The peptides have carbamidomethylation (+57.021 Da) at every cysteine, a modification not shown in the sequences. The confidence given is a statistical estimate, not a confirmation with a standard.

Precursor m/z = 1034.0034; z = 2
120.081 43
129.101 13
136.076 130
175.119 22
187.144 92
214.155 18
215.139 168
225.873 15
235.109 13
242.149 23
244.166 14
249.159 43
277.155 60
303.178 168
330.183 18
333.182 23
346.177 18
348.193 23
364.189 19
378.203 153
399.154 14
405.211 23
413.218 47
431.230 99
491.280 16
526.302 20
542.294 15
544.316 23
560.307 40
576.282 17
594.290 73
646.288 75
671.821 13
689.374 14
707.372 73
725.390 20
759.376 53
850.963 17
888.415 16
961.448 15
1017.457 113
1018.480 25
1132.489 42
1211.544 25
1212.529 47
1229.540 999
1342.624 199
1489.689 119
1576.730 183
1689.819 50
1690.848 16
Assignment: TLYLSFLPDEEIGGNDGAR (99%)
Error: -1.6 ppm | Bonds covered: 13 of 18 | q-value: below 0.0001
Peak annotations: {"120.081": "immonium F", "136.076": "immonium Y", "175.119": "y1", "187.144": "a2", "215.139": "b2", "235.109": "int. SF", "249.159": "int. LY-CO", "277.155": "int. LY", "303.178": "y3", "330.183": "int. LSF-H2O", "346.177": "int. YLS-H2O", "348.193": "int. LSF", "364.189": "int. YLS", "378.203": "b3", "491.280": "b4", "560.307": "b5-H2O", "646.288": "y7", "671.821": "y13(2+)", "707.372": "b6-H2O", "725.390": "b6", "759.376": "y8", "888.415": "y9", "1017.457": "y10", "1132.489": "y11", "1211.544": "y12-H2O", "1212.529": "y12-NH3", "1229.540": "y12", "1342.624": "y13", "1489.689": "y14", "1576.730": "y15", "1689.819": "y16"}

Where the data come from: The material is from Solanum lycopersicum. Sample conditions: strain: Micro-Tom; material: stamens from 10 mm floral buds. The digesting enzyme was trypsin. Data acquired on Q Exactive.